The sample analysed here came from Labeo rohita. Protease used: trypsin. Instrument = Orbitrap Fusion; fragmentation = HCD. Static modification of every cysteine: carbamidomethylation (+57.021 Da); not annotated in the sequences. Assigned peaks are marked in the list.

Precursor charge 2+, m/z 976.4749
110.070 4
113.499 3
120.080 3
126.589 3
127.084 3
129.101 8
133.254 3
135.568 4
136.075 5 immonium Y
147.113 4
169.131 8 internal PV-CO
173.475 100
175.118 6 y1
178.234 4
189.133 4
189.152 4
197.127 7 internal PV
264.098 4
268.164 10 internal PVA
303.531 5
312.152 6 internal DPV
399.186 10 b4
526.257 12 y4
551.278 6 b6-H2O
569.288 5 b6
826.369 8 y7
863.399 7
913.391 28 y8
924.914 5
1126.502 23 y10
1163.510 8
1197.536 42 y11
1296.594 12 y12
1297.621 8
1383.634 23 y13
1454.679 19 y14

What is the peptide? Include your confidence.
VSDPVASVANVSNADYSTR, near certain, 99%

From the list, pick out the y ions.
y1, y4, y7, y8, y10, y11, y12, y13 and y14.

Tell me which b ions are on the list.
b4 and b6.